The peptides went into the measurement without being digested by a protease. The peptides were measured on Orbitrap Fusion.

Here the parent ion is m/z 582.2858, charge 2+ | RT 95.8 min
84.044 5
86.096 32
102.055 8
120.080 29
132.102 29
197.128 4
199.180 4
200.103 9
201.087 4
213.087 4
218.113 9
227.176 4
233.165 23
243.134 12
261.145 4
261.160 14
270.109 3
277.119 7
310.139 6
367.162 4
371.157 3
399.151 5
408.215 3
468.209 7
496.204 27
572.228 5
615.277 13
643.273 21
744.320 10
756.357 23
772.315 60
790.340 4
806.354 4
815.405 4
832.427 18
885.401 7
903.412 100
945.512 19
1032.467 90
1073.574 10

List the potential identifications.
1) FIPPDGEFEL	near certain

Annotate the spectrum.
132.102 y1, 261.145 y2, 408.215 y3, 806.354 y7, 261.160 b2, 756.357 b7, 1032.467 b9, 243.134 y2-H2O, 233.165 a2, 213.087 int PD, 270.109 int PDG, 277.119 int EF, 310.139 int PPD, 367.162 int PPDG, 399.151 int PDGE, 496.204 int PPDGE, 643.273 int PPDGEF, 84.044 imm E-H2O, 86.096 imm L/I, 102.055 imm E, 120.080 imm F